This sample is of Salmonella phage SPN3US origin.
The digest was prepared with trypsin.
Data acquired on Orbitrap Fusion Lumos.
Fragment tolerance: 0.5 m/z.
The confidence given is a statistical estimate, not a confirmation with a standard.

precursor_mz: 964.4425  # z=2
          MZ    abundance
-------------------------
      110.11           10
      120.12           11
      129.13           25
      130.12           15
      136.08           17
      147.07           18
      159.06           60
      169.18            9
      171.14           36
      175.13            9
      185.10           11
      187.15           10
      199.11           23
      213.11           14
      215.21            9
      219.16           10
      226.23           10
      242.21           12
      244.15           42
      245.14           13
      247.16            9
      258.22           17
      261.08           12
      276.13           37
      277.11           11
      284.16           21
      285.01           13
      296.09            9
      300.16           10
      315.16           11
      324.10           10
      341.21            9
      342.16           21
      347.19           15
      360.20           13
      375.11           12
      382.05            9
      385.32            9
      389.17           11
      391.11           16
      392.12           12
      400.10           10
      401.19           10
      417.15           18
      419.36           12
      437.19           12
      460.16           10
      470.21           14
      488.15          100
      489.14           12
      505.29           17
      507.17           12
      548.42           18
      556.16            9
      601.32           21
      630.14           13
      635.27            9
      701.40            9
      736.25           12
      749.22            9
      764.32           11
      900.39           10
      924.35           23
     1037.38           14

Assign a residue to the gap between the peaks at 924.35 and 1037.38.
Here the gap is 113.03, a match for leucine or isoleucine (L/I) with its residue mass of 113.08.

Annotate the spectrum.
147.07  y1
276.13  y2
391.11  y3
488.15  y4
601.32  y5
764.32  y6
924.35  y7
1037.38  y8
199.11  b2
385.32  b3
470.21  y4-H2O
171.14  a2
120.12  F immonium
136.08  Y immonium
159.06  W immonium
489.14  y4 iso1

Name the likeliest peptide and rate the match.
  VVWDDEFIC[Carbamidomethyl]YLPDEK (confidence 0.99)

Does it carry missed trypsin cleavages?
Missed sites: 0.

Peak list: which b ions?
b2 and b3.

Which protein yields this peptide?
Phi92_gp047 (SPN3US_0092, G5DEI5), residues 75 to 89.

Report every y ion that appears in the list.
y1, y2, y3, y4, y5, y6, y7 and y8.